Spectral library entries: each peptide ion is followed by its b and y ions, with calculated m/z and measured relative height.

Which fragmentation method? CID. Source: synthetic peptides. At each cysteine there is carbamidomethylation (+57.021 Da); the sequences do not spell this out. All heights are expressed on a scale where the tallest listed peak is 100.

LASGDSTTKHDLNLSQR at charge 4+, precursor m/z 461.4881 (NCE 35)
185.128=5 (b2)
390.210=5 (y3)
409.539=1 (b12+++)
444.209=2 (b5)
467.248=2 (y12+++)
503.294=2 (y4)
524.597=2 (y14+++)
553.608=100 (y15+++)
557.262=3 (b11++)
577.287=27 (y16+++)
606.328=1 (y10++)
617.337=4 (y5)

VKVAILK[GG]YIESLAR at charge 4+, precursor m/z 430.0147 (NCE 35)
175.119=6 (y1)
180.124=2 (y3++)
223.640=16 (y4++)
228.171=5 (b2)
246.156=45 (y2)
256.184=24 (b5++)
288.161=3 (y5++)
312.726=35 (b6++)
327.239=4 (b3)
343.887=3 (b8+++)
344.703=8 (y6++)
359.240=37 (y3)
365.205=3 (y8+++)
381.581=29 (b9+++)
398.276=9 (b4)
402.900=9 (y9+++)
433.795=5 (b7++)
440.594=6 (y10+++)
446.272=84 (y4)
453.606=13 (b11+++)
491.301=16 (b12+++)
511.360=53 (b5)
514.980=3 (b13+++)
515.326=39 (b8++)
539.994=6 (y13+++)
547.304=100 (y8++)
571.868=29 (b9++)
575.315=42 (y5)
603.846=40 (y9++)
624.444=17 (b6)
636.390=18 (b10++)
660.388=2 (y10++)
679.906=18 (b11++)
688.399=2 (y6)
736.448=2 (b12++)

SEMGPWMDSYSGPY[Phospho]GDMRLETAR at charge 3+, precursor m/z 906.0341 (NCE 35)
347.204=3 (y3)
348.122=2 (b3)
373.219=2 (y6++)
405.144=3 (b4)
438.740=17 (y7++)
476.246=2 (y4)
524.764=3 (y9++)
589.330=3 (y5)
646.279=2 (y10++)
688.276=7 (b6)
694.805=12 (y11++)
723.316=44 (y12++)
745.432=2 (y6)
766.832=46 (y13++)
819.316=14 (b7)
848.363=27 (y14++)
876.472=8 (y7)
891.879=36 (y15++)
934.343=5 (b8)
949.393=100 (y16++)
1014.913=64 (y17++)
1021.375=3 (b9)
1048.520=2 (y9)
1064.386=2 (b18++)
1107.953=27 (y18++)
1120.928=2 (b19++)
1156.479=39 (y19++)
1185.449=88 (b20++)
1250.510=42 (y21++)
1271.471=5 (b11)

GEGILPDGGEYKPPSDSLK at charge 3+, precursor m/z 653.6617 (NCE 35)
244.093=3 (b3)
357.177=7 (b4)
470.261=8 (b5)
517.779=2 (y9++)
639.322=2 (y12++)
696.836=2 (y13++)
743.393=3 (y7)
745.362=48 (y14++)
801.904=100 (y15++)
858.446=5 (y16++)
886.957=47 (y17++)

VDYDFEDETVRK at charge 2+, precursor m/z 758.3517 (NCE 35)
303.214=3 (y2)
378.166=1 (b3)
402.282=2 (y3)
493.193=6 (b4)
503.330=9 (y4)
512.259=13 (y8++)
569.772=7 (y9++)
632.373=25 (y5)
640.261=3 (b5)
651.304=100 (y10++)
685.299=2 (b11++)
708.818=16 (y11++)
747.400=16 (y6)
769.304=2 (b6)
876.442=18 (y7)
884.331=9 (b7)
1013.373=2 (b8)
1023.511=25 (y8)
1138.537=11 (y9)
1301.601=5 (y10)
1369.591=5 (b11)

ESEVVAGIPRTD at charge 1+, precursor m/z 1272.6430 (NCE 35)
445.193=2 (b4)
488.246=21 (y4)
544.261=2 (b5)
601.330=5 (y5)
615.298=2 (b6)
658.352=16 (y6)
672.320=8 (b7)
729.389=11 (y7)
785.404=7 (b8)
828.457=6 (y8)
927.526=96 (y9)
1038.558=40 (b10)
1056.568=22 (y10)
1139.605=65 (b11)
1143.600=100 (y11)

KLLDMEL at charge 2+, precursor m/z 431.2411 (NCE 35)
132.102=16 (y1)
242.186=4 (b2)
261.145=11 (y2)
355.270=24 (b3)
365.694=13 (b6++)
392.185=9 (y3)
470.297=9 (b4)
507.212=16 (y4)
601.338=20 (b5)
620.296=6 (y5)
730.380=100 (b6)